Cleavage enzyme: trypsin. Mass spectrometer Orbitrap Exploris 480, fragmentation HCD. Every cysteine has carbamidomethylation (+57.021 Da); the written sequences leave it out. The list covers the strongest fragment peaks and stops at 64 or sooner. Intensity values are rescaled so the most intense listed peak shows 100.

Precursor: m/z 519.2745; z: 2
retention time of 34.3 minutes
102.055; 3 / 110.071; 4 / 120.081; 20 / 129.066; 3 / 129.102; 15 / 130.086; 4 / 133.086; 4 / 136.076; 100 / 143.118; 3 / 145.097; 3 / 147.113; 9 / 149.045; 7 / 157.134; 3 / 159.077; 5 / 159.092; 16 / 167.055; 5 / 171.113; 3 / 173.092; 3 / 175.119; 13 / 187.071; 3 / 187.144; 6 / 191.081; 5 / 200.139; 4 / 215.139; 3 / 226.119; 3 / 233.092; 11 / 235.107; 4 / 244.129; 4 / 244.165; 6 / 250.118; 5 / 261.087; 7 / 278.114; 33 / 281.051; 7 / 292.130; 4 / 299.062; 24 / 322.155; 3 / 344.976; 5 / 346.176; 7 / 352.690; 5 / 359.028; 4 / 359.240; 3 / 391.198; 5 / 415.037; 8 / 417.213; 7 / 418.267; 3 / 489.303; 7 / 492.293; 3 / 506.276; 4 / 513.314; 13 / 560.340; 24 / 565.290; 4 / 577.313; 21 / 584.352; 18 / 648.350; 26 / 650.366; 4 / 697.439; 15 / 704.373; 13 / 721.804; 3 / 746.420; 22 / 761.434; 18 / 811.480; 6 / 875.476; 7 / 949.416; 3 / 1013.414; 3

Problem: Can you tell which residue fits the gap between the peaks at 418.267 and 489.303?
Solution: Between the peaks lies a gap of 71.036, matching alanine (A), for which the residue mass is 71.037.

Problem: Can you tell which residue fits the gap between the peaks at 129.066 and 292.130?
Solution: Taking the difference yields 163.064, in agreement with tyrosine (Y), residue mass 163.063.

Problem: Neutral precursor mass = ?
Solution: 1036.534 Da; that is (m/z − 1.00728) times 2.

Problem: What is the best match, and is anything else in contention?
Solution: AGYWAASAIK
Estimated confidence: firm

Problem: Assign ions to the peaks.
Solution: y1 = 147.113, y4 = 418.267, y5 = 489.303, y6 = 560.340, y7 = 746.420, b2 = 129.066, b3 = 292.130, y1-H2O = 129.102, y1-NH3 = 130.086, Imm-Y = 136.076, Imm-W = 159.092

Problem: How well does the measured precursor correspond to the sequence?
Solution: Theoretical m/z = 519.2744, thus error = +0.3 ppm.